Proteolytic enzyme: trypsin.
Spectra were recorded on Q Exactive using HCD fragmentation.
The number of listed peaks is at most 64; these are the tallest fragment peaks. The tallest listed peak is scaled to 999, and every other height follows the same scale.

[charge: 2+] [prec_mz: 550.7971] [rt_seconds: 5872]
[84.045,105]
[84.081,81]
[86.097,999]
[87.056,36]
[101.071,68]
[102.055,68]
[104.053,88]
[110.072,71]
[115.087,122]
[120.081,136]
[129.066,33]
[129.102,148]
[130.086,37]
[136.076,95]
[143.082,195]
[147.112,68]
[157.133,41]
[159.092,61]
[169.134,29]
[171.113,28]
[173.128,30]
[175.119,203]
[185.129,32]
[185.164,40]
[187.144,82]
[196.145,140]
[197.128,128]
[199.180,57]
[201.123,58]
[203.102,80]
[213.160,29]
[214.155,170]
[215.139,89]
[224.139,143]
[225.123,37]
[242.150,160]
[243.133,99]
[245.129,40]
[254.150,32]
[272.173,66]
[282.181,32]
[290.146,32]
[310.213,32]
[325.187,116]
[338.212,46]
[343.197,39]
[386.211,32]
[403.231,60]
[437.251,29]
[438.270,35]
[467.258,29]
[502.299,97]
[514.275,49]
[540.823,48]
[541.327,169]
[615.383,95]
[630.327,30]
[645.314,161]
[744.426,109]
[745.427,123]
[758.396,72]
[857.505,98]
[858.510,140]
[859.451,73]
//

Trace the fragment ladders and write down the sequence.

The precursor appears at m/z 550.7971 with charge 2+; its neutral mass is 1099.580 Da.

The y ladder begins at 19.018 (water plus a proton) and is read from the C-terminus:
y1 175.119: +156.101 = R
y2 272.173: +97.054 = P
y3 386.211: +114.038 = N
y4 514.275: +128.064 = Q
y5 645.314: +131.039 = M
y6 758.396: +113.082 = L/I
y7 859.451: +101.055 = T
From the final y ion to the full peptide (MH+): 241.14 = a gap that may be L/I + Q (this step gives no order)

b series, N-terminal end first, starting from the mass of a proton (1.007):
b ion 143.082: +142.075 = a gap consistent with A + A
b ion 242.150: +99.068 = V
b ion 343.197: +101.047 = T

These steps get as far as [gap 142.075]VTLMQNPR, leaving the gaps open. Any L could be I.

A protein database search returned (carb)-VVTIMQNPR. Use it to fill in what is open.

(carb)-V weighs 142.074, for the gap of 142.075.
The whole peptide comes to 1099.581 Da, against 1099.580 measured.

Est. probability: 0.85
Peak identities: 86.097 -> immonium L/I, 175.119 -> y1, 143.082 -> b1, 214.155 -> a2, 645.314 -> y5, 242.150 -> b2, 224.139 -> b2-H2O, 197.128 -> int(TI-H2O), 115.087 -> a1, 325.187 -> b3-H2O, 84.045 -> immonium Q-NH3, 215.139 -> int(TI), 104.053 -> immonium M, 187.144 -> int(TI-CO), 859.451 -> y7, 758.396 -> y6, 101.071 -> immonium Q, 272.173 -> y2, 201.123 -> int(VT), 514.275 -> y4, 343.197 -> b3, 87.056 -> immonium N, 438.270 -> b4-H2O, 386.211 -> y3, 173.128 -> int(VT-CO)